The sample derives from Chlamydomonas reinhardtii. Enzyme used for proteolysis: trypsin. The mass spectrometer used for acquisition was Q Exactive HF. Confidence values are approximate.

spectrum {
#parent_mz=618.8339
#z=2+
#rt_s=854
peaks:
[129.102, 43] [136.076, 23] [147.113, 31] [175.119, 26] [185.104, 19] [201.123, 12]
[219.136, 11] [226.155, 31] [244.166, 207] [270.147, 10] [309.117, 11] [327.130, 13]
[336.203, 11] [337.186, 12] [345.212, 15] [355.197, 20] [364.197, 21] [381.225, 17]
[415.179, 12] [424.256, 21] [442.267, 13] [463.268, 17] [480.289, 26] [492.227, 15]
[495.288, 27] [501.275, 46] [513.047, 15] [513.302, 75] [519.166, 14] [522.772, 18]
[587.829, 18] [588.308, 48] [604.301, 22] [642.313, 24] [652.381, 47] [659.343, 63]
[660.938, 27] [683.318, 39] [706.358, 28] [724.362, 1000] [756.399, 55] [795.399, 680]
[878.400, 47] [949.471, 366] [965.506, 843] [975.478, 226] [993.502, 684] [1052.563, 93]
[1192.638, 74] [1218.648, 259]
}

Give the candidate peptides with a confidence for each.
[Formyl]-RPVVEDAPTPK (prob. 85%)

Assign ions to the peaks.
[(147.113, "y_1"), (244.166, "y_2"), (345.212, "y_3"), (442.267, "y_4"), (513.302, "y_5"), (1052.563, "y_10"), (185.104, "b_1"), (381.225, "b_3"), (480.289, "b_4"), (724.362, "b_6"), (795.399, "b_7"), (993.502, "b_9"), (129.102, "y_1-H2O"), (226.155, "y_2-H2O"), (424.256, "y_4-H2O"), (495.288, "y_5-H2O"), (364.197, "b_3-NH3"), (463.268, "b_4-NH3"), (706.358, "b_6-H2O"), (975.478, "b_9-H2O"), (965.506, "a_9"), (270.147, "internal-APT"), (415.179, "internal-VEDA")]

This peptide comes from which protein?
YdbS-like PH domain-containing protein (CHLRE_08g358540v5, A0A2K3DG80), residues 71 to 81.

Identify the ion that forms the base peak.
The signal at m/z 724.362 corresponds to b_6, namely the first 6 residues (RPVVED), charge 1+.

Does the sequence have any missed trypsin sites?
It has none.

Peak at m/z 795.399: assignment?
The ion b_7 gives the peak at m/z 795.399; it corresponds to the first 7 residues (RPVVEDA), charge 1+.